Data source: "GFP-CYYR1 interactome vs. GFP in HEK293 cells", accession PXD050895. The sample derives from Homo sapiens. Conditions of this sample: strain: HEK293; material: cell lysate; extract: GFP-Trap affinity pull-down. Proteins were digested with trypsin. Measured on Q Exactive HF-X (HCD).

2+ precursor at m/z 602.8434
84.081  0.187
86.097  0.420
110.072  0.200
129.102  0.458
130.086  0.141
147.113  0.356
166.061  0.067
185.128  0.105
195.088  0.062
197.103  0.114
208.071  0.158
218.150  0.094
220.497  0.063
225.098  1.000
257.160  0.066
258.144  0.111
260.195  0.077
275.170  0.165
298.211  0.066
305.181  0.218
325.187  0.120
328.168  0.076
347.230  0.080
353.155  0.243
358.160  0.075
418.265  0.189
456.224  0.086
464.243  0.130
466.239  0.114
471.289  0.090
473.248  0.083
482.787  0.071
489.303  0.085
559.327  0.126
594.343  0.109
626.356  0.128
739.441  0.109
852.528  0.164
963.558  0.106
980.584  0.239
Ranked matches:
#1 SHQLIHAASLK: confident
Modified residues: none | Calculated monoisotopic mass: 1203.6724 Da | Mass error: -0.1 ppm | Explained intensity: 74% | Bonds covered: 10 of 10 | Protein's organism: Homo sapiens | Observed mass: 1203.672 Da | Residues the ladder does not order: none
Ions assigned: 147.113 [y1] | 260.195 [y2] | 347.230 [y3] | 418.265 [y4] | 489.303 [y5] | 626.356 [y6] | 739.441 [y7] | 852.528 [y8] | 980.584 [y9] | 559.327 [y10^2+] | 225.098 [b2] | 353.155 [b3] | 466.239 [b4] | 473.248 [b9^2+] | 129.102 [y1-H2O] | 130.086 [y1-NH3] | 471.289 [y5-H2O] | 963.558 [y9-NH3] | 464.243 [b9-H2O^2+] | 197.103 [a2] | 84.081 [imm K-NH3] | 86.097 [imm L/I] | 110.072 [imm H]